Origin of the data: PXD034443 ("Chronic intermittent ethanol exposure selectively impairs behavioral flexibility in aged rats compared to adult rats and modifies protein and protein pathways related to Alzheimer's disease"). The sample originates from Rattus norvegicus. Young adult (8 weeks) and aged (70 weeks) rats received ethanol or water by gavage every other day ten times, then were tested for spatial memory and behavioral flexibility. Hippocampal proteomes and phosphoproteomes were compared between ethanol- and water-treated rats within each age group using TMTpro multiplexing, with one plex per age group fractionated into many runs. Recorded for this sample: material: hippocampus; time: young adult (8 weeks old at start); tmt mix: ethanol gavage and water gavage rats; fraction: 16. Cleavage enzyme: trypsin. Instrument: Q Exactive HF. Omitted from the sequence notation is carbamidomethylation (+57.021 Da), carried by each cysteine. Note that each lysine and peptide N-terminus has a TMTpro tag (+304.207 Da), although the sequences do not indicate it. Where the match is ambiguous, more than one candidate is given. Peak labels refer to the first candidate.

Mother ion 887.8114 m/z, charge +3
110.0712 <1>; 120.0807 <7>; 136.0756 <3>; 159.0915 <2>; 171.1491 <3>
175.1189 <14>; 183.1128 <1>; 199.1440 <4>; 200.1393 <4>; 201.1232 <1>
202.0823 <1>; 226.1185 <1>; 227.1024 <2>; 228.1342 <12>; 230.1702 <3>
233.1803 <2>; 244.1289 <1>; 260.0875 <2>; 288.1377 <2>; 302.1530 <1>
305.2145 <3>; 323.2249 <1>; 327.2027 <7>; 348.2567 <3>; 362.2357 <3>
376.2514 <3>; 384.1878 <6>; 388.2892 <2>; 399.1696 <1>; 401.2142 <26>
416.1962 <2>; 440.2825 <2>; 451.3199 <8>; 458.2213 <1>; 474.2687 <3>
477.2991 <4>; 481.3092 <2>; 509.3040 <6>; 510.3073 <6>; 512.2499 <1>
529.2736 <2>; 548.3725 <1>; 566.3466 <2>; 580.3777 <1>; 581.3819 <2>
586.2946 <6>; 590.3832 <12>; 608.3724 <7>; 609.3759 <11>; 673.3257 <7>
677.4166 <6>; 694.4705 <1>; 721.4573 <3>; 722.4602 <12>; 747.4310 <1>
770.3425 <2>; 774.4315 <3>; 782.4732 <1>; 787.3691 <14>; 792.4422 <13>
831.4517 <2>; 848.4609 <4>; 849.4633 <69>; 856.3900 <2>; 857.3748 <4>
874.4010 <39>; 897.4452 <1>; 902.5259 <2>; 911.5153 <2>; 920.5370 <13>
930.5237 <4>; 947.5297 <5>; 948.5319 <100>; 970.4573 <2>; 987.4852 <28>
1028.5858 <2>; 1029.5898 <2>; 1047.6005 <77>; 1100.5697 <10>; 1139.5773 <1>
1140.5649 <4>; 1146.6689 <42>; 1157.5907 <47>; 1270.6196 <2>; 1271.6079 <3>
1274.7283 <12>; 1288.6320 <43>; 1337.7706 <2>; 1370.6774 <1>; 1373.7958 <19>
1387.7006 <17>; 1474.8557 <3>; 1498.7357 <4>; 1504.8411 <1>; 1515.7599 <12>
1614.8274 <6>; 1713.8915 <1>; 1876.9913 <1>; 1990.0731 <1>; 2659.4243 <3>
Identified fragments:
175.12  y1 +R
401.21  y3 +PE
529.27  y4 +Q
586.29  y5 +G
673.33  y6 +S
787.37  y7 +N
874.40  y8 +S
987.49  y9 +L
1100.57  y10 +L
1157.59  y11 +G
1288.63  y12 +M
1387.70  y13 +V
1515.76  y14 +Q
1614.83  y15 +V
1713.89  y16 +V
376.25  b1 +A
477.30  b2 +T
590.38  b3 +L
677.42  b4 +S
792.44  b5 +D
849.46  b6 +G
948.53  b7 +V
1047.60  b8 +V
1146.67  b9 +V
1274.73  b10 +Q
1373.80  b11 +V
1504.84  b12 +M
384.19  y3-NH3
512.25  y4-NH3
770.34  y7-NH3
856.39  y8-H2O
857.37  y8-NH3
970.46  y9-NH3
1139.58  y11-H2O
1140.56  y11-NH3
1270.62  y12-H2O
1271.61  y12-NH3
1370.68  y13-NH3
1498.74  y14-NH3
774.43  b5-H2O
831.45  b6-H2O
930.52  b7-H2O
1029.59  b8-H2O
348.26  a1
920.54  a7
171.15  int(VV-CO)
183.11  int(LS-H2O)
199.14  int(VV)
200.14  int(VQ-CO)
201.12  int(LS)
202.08  int(SN)
226.12  int(QP)
227.10  int(PE)
228.13  int(VQ)
260.09  int(SDG)
288.14  int(VMG)
302.15  int(MGL)
327.20  int(VVQ)
416.20  int(QVMG)
305.21  cleaved tag
Proposed peptide: ATLSDGVVVQVMGLLSNSGQPER (prob. 99%)
Modified residues: only the fixed ones
Elemental formula: C107[13C]7H194N30[15N]2O38S
Error: -0.2 ppm
Explained intensity: 86%
Bond coverage: 21 of 22
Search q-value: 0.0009
Protein: G3BP stress granule assembly factor 2 (G3bp2, A0ABK0L449)
Position in protein: 101-123
Precursor neutral mass: 2660.412 Da
Peptide ends: one end was not made by the enzyme
Order not shown by the fragments: P21-E22